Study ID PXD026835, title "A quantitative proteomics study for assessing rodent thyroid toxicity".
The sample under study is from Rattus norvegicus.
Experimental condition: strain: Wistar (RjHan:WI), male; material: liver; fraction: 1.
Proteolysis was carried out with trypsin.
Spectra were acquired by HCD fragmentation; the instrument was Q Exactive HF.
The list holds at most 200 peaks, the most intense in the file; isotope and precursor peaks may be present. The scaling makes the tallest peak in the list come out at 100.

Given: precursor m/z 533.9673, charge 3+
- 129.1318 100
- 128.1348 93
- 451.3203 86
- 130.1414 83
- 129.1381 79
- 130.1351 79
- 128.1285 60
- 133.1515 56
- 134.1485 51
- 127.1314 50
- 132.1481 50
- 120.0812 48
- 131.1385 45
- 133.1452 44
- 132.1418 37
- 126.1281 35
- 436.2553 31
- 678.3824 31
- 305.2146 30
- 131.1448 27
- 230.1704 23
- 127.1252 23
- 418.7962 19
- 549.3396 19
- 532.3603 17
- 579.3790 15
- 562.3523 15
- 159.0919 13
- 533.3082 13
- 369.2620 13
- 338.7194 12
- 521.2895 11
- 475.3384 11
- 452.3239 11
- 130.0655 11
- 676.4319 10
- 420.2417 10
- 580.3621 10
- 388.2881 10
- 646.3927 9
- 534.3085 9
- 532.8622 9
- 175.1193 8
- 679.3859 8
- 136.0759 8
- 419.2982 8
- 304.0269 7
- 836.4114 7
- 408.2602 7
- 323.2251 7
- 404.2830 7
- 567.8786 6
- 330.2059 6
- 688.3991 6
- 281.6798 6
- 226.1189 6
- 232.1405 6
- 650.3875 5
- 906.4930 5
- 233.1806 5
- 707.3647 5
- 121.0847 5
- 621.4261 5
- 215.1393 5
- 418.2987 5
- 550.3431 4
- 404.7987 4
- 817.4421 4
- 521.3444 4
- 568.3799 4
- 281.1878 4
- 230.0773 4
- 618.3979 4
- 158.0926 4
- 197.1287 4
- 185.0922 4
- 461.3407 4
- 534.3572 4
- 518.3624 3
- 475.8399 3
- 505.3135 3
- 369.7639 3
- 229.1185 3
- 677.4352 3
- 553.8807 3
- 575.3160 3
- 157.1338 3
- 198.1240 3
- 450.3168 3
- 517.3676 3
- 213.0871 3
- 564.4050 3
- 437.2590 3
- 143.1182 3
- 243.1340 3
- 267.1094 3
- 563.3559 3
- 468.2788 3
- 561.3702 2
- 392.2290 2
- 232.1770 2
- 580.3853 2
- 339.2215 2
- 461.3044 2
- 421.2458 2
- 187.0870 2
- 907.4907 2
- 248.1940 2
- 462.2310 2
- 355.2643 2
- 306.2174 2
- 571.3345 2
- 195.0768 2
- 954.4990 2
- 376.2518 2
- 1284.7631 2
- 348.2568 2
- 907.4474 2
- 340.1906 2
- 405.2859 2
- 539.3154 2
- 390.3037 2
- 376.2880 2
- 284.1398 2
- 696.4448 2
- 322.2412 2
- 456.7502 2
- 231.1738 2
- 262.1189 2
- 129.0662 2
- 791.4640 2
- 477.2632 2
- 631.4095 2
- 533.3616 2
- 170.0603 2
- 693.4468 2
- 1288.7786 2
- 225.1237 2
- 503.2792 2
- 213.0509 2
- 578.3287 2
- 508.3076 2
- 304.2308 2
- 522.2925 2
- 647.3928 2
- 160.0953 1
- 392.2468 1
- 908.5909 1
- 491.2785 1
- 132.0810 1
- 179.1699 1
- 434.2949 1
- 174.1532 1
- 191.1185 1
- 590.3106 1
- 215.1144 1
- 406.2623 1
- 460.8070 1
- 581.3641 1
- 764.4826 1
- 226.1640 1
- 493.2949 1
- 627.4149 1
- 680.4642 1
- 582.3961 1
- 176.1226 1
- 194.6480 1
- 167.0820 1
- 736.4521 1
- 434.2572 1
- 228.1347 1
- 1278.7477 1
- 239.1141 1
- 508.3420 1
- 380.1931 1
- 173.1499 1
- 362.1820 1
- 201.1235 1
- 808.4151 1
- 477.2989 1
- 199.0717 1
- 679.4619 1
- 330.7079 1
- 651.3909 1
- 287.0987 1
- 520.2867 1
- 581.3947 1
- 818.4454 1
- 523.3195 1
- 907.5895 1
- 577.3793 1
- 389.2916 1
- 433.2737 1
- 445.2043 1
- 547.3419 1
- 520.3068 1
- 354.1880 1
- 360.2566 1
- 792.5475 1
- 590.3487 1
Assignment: [TMTpro]-DTWEALEK[TMTpro] (prob. 0.99)
PTMs: a TMTpro tag on the N-terminus and a TMTpro tag on K8
Calculated mass: 1598.8801 Da
Precursor error: -0.0 ppm
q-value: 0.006
Order not shown by the fragments: none
Matched peaks: 129.13 reporter, 128.13 reporter, 451.32 y1, 130.14 reporter, 129.14 reporter, 130.14 reporter, 128.13 reporter, 133.15 reporter, 134.15 reporter, 127.13 reporter, 132.15 reporter, 131.14 reporter, 133.15 reporter, 132.14 reporter, 126.13 reporter, 305.21 cleaved tag, 131.14 reporter, 127.13 reporter, 562.35 y2-H2O, 159.09 immonium W, 521.29 b2, 452.32 y1 iso1, 420.24 b1, 580.36 y2, 836.41 b4, 281.68 y2-H2O++, 707.36 b3, 563.36 y2-H2O iso1, 421.25 b1 iso1, 306.22 cleaved tag iso1, 907.45 b5, 693.45 y3, 503.28 b2-H2O, 522.29 b2 iso1, 160.10 immonium W iso1, 392.25 a1, 434.29 y1-NH3, 581.36 y2 iso1, 764.48 y4, 226.16 y1++, 493.29 a2, 808.42 a4